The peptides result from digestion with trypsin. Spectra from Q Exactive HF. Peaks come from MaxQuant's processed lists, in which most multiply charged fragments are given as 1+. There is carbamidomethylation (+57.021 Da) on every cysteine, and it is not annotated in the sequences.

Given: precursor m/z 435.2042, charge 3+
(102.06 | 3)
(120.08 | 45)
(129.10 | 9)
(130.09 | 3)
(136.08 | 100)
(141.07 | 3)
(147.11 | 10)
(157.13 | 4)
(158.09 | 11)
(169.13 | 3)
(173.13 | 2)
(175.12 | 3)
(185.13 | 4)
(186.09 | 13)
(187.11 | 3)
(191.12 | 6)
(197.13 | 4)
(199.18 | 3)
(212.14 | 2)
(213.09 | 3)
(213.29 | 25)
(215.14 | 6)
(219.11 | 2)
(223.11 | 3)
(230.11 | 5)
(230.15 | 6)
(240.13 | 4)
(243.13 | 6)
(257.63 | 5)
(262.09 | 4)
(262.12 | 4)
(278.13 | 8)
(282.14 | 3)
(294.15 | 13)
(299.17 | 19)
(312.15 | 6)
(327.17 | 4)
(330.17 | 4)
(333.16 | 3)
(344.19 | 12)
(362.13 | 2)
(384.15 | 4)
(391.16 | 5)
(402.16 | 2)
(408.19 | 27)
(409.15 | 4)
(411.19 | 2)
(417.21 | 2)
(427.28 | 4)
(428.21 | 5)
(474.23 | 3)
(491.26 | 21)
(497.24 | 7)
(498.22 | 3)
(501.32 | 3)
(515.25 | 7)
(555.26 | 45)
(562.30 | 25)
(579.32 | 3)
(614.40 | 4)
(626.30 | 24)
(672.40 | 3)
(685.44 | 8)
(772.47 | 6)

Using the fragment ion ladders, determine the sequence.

Taking the precursor at m/z 435.2042 with its charge of 3+, we get a neutral mass of 1302.591 Da.

With water plus a proton (19.018) as the starting point, the y ladder from the C-terminus reads:
y1 147.11: +128.09 = K
y2 294.15: +147.04 = M(+15.99)
y3 408.19: +114.04 = N
y4 555.26: +147.07 = F
y5 626.30: +71.04 = A
From the end of the y ladder to the whole peptide (MH+): 677.30 = a gap that this step does not resolve

b ladder (N-terminus first), start = proton (1.007):
b2 186.09: +185.08 = a gap, perhaps A + N, or G + Q
b3 299.17: +113.08 = L/I
b4 428.21: +129.04 = E
b5 515.25: +87.04 = S

Given the precursor mass, the b ion at 515.25 and the y ion at 626.30 break bonds that are 163.06 apart: Y

Together the steps give <185.08>LESYAFNM[Oxidation]K, with each open stretch written as its mass. L = Leu or Ile.

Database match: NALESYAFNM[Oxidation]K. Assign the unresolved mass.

185.08 = NA (calculated 185.080)
The whole peptide comes to 1302.591 Da, against 1302.591 measured.

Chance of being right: 0.99
Peak labels: Imm-E = 102.06, Imm-F = 120.08, y1-H2O = 129.10, y1-NH3 = 130.09, Imm-Y = 136.08, y1 = 147.11, internal-AL-CO = 157.13, a2 = 158.09, internal-AL = 185.13, b2 = 186.09, internal-AF-CO = 191.12, internal-LE-CO = 215.14, internal-AF = 219.11, y2-CH4SO = 230.15, internal-LE = 243.13, internal-NM[Oxidation] = 262.09, internal-FN = 262.12, y4 2+ = 278.13, b3-NH3 = 282.14, y2 = 294.15, b3 = 299.17, internal-LES-H2O = 312.15, internal-LES = 330.17, internal-AFN = 333.16, y3-CH4SO = 344.19, y3-NH3 = 391.16, y3 = 408.19, internal-FNM[Oxidation] = 409.15, b4-NH3 = 411.19, b4 = 428.21, y4-CH4SO = 491.26, b5-H2O = 497.24, b5-NH3 = 498.22, b5 = 515.25, y4 = 555.26, y5-CH4SO = 562.30, y5 = 626.30